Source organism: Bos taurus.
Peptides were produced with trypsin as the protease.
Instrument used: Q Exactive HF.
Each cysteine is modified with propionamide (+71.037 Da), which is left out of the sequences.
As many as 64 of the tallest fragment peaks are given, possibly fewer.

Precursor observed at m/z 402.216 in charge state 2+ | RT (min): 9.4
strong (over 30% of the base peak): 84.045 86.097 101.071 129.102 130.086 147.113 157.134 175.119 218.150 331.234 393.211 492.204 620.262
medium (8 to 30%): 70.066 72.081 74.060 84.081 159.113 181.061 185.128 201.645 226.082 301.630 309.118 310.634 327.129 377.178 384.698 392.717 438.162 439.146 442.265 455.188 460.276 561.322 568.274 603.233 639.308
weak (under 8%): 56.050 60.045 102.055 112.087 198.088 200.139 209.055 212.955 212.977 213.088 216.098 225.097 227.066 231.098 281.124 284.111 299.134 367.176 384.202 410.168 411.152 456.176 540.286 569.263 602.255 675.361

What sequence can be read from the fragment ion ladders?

The precursor's neutral mass is 802.417 Da, given m/z 402.216 and charge 2+.

y series, C-terminal end first, starting from the mass of water plus a proton (19.018):
y1 147.113: +128.095 = K
y2 218.150: +71.037 = A
y3 331.234: +113.084 = L/I
y4 460.276: +129.042 = E
y5 561.322: +101.046 = T
y6 675.361: +114.039 = N
Beyond the last y ion, up to the whole peptide (MH+): 128.06 = Q

QNTELAK matches; calculated mass 802.418 Da. These steps cannot tell L from I.

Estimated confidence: 99%
Annotation: 147.11 (y1); 218.15 (y2); 331.23 (y3); 460.28 (y4); 561.32 (y5); 675.36 (y6); 129.10 (y1-18); 130.09 (y1-17); 200.14 (y2-18); 442.27 (y4-18); 225.10 (b2-18); 226.08 (b2-17); 327.13 (b3-17); 455.19 (b4-18); 456.18 (b4-17); 568.27 (b5-18); 639.31 (b6-18); 101.07 (a1); 393.21 (precursor-18^2); 157.13 (internal-LA-28); 185.13 (internal-LA); 198.09 (internal-NT-18); 213.09 (internal-TE-18); 216.10 (internal-NT); 231.10 (internal-TE); 74.06 (immonium T); 84.05 (immonium E-18); 84.08 (immonium K-17); 86.10 (immonium L/I); 102.06 (immonium E)